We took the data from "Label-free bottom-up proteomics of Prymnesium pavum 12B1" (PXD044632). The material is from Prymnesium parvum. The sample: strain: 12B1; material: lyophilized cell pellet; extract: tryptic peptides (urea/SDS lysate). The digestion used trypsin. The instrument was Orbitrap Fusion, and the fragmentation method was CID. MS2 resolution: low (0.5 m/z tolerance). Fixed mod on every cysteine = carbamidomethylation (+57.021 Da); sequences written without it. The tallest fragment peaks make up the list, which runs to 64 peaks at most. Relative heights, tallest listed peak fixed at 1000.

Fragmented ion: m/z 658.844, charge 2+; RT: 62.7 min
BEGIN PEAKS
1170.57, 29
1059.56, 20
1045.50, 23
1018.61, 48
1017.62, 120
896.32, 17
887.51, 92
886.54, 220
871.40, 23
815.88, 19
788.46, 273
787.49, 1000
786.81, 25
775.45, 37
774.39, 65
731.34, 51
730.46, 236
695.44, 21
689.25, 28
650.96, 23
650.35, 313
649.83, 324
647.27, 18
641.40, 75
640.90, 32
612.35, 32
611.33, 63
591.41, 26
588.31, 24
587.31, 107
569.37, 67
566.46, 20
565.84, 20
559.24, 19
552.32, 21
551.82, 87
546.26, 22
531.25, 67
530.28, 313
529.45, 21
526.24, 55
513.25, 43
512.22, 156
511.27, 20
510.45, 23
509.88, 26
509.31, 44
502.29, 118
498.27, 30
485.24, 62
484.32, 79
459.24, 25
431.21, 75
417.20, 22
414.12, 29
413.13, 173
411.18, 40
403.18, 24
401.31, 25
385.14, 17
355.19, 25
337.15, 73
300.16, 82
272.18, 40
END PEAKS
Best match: EGIMVGPSSGAAIK (0.99)
Formula: C56H97N15O19S; Monoisotopic mass: 1315.6806 Da; Share of listed intensity explained: 70%; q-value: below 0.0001; Observed mass: 1315.673 Da; Order taken from the database: E1-I3, P7-S8, G10-I13
Assignments: a3 = 272.18, b3 = 300.16, a4 = 403.18, b4-H2O = 413.13, b4-H2O isotope = 414.12, b4 = 431.21, y5 = 459.24, a5 = 502.29, y11++ = 509.31, b5-H2O = 512.22, b5 = 530.28, b5 isotope = 531.25, y6 = 546.26, b6-H2O = 569.37, b6 = 587.31, b6 isotope = 588.31, precursor-H2O++ = 649.83, y8 = 730.46, y8 isotope = 731.34, y9 = 787.49, y9 isotope = 788.46, y10 = 886.54, y10 isotope = 887.51, y11 = 1017.62, y11 isotope = 1018.61, b13 = 1170.57